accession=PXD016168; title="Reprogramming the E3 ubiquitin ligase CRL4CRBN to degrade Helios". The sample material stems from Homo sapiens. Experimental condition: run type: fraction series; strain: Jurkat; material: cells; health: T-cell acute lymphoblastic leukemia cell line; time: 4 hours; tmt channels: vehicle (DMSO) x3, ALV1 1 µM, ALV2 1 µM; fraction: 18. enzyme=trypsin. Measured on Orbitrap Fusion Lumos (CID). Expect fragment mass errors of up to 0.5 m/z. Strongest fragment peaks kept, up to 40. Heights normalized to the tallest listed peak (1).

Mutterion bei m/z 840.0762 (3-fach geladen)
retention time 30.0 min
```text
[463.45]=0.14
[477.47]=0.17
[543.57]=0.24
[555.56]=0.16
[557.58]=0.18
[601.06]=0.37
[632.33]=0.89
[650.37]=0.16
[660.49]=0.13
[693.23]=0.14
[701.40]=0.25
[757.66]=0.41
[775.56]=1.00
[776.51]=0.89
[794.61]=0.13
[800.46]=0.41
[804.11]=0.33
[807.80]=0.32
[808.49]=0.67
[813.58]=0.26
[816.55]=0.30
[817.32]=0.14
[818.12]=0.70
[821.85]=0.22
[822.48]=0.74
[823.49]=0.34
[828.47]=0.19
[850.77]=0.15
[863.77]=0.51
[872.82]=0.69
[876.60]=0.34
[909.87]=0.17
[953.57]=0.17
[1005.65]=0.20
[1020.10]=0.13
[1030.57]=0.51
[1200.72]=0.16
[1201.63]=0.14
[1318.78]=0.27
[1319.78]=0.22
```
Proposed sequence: [TMT6plex]-LAASEDHC[Carbamidomethyl]SPSEETPSQSK[TMT6plex]
ID confidence: 99%
Other possibilities: none close
PTMs: a TMT 6/10/11-plex tag on the N-terminus, carbamidomethylation on C8 and a TMT 6/10/11-plex tag on K19
Formula: C98[13C]8H170N26[15N]2O40S
Monoisotopic mass: 2517.2059 Da
Precursor mass error: +0.3 ppm
Bonds covered: 10 of 18
Protein match: DNA annealing helicase and endonuclease ZRANB3 (ZRANB3, Q5FWF4)
Position in protein: 580-598
Explained peaks: 463.45 = y(2), 775.56 = y(5), 876.60 = y(6), 1005.65 = y(7), 1318.78 = y(10), 909.87 = y(14)++, 701.40 = b(5), 816.55 = b(6), 953.57 = b(7), 477.47 = b(7)++, 557.58 = b(8)++, 1200.72 = b(9), 601.06 = b(9)++, 693.23 = b(11)++, 757.66 = b(12)++, 821.85 = b(13)++, 872.82 = b(14)++, 1201.63 = b(9) isotope, 1319.78 = y(10) isotope